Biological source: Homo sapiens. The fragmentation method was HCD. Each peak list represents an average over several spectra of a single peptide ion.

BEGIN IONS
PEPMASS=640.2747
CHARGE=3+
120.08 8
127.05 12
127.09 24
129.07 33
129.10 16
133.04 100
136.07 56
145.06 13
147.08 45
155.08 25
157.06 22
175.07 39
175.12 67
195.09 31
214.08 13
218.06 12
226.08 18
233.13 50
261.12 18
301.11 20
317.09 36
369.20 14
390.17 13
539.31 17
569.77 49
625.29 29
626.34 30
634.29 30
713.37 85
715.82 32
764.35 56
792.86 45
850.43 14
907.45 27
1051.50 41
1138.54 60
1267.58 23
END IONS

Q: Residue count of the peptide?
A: Residues: 19.

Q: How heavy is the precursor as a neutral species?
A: The neutral mass is 1917.802 Da, from (m/z − 1.00728) × 3.

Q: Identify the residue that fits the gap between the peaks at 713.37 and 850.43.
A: Subtraction gives 137.06, which matches the residue mass of histidine (H) (137.06).

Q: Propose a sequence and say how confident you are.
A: SSC[Carbamidomethyl]GPYESGSGHSSGLGHR (prob. 99%)

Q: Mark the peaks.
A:
| m/z | ion |
|---|---|
| 175.12 | y1 |
| 369.20 | y3 |
| 539.31 | y5 |
| 626.34 | y6 |
| 713.37 | y7 |
| 850.43 | y8 |
| 907.45 | y9 |
| 1051.50 | y11 |
| 1138.54 | y12 |
| 569.77 | y12(2+) |
| 1267.58 | y13 |
| 634.29 | y13(2+) |
| 715.82 | y14(2+) |
| 764.35 | y15(2+) |
| 792.86 | y16(2+) |
| 175.07 | b2 |
| 625.29 | y13-H2O(2+) |
| 157.06 | b2-H2O |
| 317.09 | b3-H2O |
| 147.08 | a2 |
| 127.05 | int. SG-H2O |
| 127.09 | int. GP-CO |
| 145.06 | int. SG |
| 155.08 | int. GP |
| 195.09 | int. GH |
| 218.06 | int. C[Carbamidomethyl]G |
| 233.13 | int. PY-CO |
| 261.12 | int. PY |
| 390.17 | int. PYE |
| 133.04 | immonium C(cam) |
| 136.07 | immonium Y |